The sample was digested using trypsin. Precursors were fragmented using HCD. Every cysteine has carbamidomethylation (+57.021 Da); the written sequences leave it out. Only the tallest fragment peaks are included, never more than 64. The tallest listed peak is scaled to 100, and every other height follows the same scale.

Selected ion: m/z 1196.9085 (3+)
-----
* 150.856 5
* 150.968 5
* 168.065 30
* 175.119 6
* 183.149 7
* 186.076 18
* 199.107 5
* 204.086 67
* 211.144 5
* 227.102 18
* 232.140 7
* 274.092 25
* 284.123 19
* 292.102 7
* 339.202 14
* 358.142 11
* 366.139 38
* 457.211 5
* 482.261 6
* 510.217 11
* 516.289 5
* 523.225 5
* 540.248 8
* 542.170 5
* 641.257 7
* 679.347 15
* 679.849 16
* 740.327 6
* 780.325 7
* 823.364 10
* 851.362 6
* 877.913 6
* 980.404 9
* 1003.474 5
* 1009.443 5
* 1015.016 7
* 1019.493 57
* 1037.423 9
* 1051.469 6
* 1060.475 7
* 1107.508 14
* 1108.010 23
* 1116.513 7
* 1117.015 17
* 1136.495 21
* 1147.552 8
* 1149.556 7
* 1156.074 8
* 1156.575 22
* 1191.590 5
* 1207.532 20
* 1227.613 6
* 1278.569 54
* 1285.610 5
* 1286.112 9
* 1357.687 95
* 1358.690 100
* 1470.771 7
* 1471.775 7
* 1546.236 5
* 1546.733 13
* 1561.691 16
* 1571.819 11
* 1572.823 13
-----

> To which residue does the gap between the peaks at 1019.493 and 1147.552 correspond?
Taking the difference yields 128.059, in agreement with glutamine (Q), residue mass 128.059.

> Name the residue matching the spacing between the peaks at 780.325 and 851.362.
The difference is 71.037, which corresponds to alanine (A), residue mass 71.037.

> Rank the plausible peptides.
HQQEQEAEGVAAPADPEMVTLPLQPSSTMGQVGR, 99%

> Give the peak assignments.
  175.119 y1
  183.149 int. LP-CO
  199.107 int. PE-CO
  211.144 int. LP
  227.102 int. PE
  232.140 y2
  284.123 int. PAD
  339.202 int. PLQ
  358.142 int. PEM
  457.211 int. PEMV
  510.217 int. PADPE
  516.289 y5
  523.225 b4
  641.257 int. PADPEM
  679.347 y13^2
  679.849 y13^2 iso1
  780.325 b6
  823.364 a7
  851.362 b7
  980.404 b8
  1009.443 b19^2
  1019.493 y10
  1037.423 b9
  1107.508 b21-H2O^2
  1108.010 b21-NH3^2
  1116.513 b21^2
  1117.015 b21^2 iso1
  1136.495 b10
  1147.552 y11
  1156.074 y22^2
  1191.590 y23^2
  1207.532 b11
  1278.569 b12
  1285.610 b24^2
  1286.112 b24^2 iso1
  1357.687 y13
  1358.690 y13 iso1
  1470.771 y14
  1471.775 y14 iso1
  1561.691 b15
  1571.819 y15
  1572.823 y15 iso1

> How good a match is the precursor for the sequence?
The error is +1.5 ppm, given a calculated m/z of 1196.9068.

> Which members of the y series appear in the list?
y1, y2, y5, y10, y11, y13, y14, y15, y22 and y23.